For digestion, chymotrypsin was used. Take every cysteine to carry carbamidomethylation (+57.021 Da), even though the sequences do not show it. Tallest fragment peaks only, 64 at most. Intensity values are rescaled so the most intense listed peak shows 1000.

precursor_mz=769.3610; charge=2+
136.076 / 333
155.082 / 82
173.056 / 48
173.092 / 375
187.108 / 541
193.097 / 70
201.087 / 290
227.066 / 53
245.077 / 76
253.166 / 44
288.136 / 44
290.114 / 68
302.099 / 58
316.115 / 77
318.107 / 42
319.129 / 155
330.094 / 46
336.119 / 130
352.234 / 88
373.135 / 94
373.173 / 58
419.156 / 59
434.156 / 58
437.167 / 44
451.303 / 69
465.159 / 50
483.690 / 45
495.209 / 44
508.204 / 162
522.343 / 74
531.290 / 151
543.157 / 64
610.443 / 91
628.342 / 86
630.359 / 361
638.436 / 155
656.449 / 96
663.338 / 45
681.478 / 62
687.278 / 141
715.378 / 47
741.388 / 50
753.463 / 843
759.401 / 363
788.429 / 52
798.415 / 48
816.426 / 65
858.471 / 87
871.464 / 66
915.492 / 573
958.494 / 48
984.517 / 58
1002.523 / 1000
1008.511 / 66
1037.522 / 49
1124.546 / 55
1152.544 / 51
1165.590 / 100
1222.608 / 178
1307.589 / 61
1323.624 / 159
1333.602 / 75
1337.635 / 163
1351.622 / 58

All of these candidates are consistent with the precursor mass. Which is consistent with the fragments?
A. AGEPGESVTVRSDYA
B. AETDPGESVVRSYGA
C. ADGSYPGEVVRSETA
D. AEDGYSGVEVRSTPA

(D)

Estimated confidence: near certain, 99%
Fragment assignments: 1002.523 [y(10)+]; 915.492 [y(9)+]; 187.108 [y(2)+]; 173.092 [a(2)+]; 759.401 [y(7)+]; 630.359 [y(6)+]; 136.076 [Y immonium]; 201.087 [b(2)+]; 1222.608 [y(12)+]; 1337.635 [y(13)+]; 1323.624 [a(13)+]; 531.290 [y(5)+]; 336.119 [int. DGY]; 1165.590 [y(11)+]; 373.135 [b(4)+]; 858.471 [y(8)+]; 316.115 [b(3)+]; 245.077 [int. ED]; 1333.602 [b(13)-H2O+]; 1351.622 [b(13)+]; 373.173 [int. SGVE]; 302.099 [int. EDG]; 984.517 [y(10)-H2O+]; 227.066 [int. ED-H2O]; 465.159 [int. EDGY]; 741.388 [y(7)-H2O+]; 173.056 [int. DG]